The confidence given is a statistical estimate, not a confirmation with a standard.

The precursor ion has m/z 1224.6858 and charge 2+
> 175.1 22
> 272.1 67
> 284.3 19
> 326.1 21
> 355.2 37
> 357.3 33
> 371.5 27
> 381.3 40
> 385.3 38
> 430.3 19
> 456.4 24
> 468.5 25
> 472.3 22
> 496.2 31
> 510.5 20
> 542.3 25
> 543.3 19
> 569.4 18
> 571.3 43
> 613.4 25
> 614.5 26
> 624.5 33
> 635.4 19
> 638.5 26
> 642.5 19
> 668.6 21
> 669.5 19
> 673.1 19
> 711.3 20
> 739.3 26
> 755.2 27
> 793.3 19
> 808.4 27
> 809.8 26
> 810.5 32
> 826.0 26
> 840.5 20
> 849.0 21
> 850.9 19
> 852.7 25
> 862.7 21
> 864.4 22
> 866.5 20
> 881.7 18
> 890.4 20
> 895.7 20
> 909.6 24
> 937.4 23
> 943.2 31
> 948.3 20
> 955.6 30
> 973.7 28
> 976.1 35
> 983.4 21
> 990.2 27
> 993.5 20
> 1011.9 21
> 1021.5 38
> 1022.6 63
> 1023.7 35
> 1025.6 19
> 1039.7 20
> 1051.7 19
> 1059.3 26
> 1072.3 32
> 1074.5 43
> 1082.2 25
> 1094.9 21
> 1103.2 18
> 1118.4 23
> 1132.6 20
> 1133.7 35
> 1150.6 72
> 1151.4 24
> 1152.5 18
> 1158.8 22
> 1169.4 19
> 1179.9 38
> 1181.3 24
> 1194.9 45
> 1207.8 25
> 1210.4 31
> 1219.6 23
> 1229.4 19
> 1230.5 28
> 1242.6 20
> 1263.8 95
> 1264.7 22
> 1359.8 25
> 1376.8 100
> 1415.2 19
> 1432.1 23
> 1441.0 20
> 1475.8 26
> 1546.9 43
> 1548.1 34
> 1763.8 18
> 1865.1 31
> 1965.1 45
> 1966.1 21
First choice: TGIIVTTSEAVLLQLVADKDHPK, 99%
Modifications: none; Formula: C109H186N28O35; Theoretical neutral mass: 2447.3635 Da; Error: -2.7 ppm; Matched intensity: 38%; Cleavages seen: 16 of 22; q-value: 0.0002; Source protein: Isochorismatase domain-containing protein 1 (ISOC1, Q96CN7); Measured neutral mass: 2447.357 Da; Residues the ladder does not order: T1-I3, T6-E9, P22-K23
Peaks accounted for: 272.1 = b3, 357.3 = a4, 381.3 = y3, 385.3 = b4, 456.4 = a5, 496.2 = y4, 624.5 = y5, 739.3 = y6, 793.3 = y7-NH3, 810.5 = y7, 909.6 = y8, 955.6 = b10-H2O, 973.7 = b10, 1022.6 = y9, 1023.7 = y9+i, 1103.2 = b21^2, 1132.6 = y10-H2O, 1150.6 = y10, 1151.4 = y10+i, 1263.8 = y11, 1264.7 = y11+i, 1359.8 = y12-NH3, 1376.8 = y12, 1475.8 = y13, 1546.9 = y14, 1548.1 = y14+i, 1965.1 = y18, 1966.1 = y18+i

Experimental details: Origin (species): Homo sapiens. Digestion was done with trypsin. Acquired on Orbitrap Fusion with HCD. Fragment tolerance: 0.5 m/z.